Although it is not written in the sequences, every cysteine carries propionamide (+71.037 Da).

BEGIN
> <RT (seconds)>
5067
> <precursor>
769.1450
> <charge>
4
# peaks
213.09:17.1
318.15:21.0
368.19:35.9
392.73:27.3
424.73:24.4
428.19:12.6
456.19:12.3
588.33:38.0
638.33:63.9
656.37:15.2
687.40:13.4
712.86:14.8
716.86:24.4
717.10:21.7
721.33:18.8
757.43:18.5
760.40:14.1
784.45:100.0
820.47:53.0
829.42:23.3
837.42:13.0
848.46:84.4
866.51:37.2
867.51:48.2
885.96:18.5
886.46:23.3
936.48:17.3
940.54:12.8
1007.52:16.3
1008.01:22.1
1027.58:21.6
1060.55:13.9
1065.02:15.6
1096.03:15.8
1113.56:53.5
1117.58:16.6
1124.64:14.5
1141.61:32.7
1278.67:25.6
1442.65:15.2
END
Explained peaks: {"y4+": 588.33, "y5+ +V": 687.40, "y6+ +P": 784.45, "y6++": 392.73, "y8+ +GV": 940.54, "y9+ +S": 1027.58, "y10+ +N": 1141.61, "y11+ +H": 1278.67, "y14++ +MTF": 829.42, "y15++ +I": 885.96, "y17++ +GW": 1007.52, "y18++ +D": 1065.02, "y19++ +P": 1113.56, "b6+": 638.33, "b7++ +P": 368.19, "b8+ +L": 848.46, "b8++": 424.73, "b10+ +PD": 1060.55, "b11+ +G": 1117.58, "b20++": 1096.03, "a8+": 820.47, "int. PD": 213.09, "int. PDGW": 456.19, "y15++ M+1": 886.46, "y17++ M+1": 1008.01}
Leading candidate: GRPPTEPLPDGWIMTFHNSGVPVYLHR
Assignment confidence: 0.99
Formula: C141H209N39O37S; Theoretical neutral mass: 3072.5392 Da; Backbone bonds with an ion: 16 of 26; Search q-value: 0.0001; Source protein: Microprocessor complex subunit DGCR8 (DGCR8, Q8WYQ5); Residues: 296-322; Species: Homo sapiens; Neutral mass: 3072.551 Da; Stretches of unproven order: G1-E6, M14-F16, Y24-R27

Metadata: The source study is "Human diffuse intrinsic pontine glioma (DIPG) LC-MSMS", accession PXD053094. The sample comes from Homo sapiens. The sample: material: anti-Flag immunoprecipitate from whole-cell lysate; extract: Flag affinity pull-down, SDS-PAGE gel bands. The enzyme used for digestion was trypsin. Instrument: Q Exactive HF (fragmentation by HCD).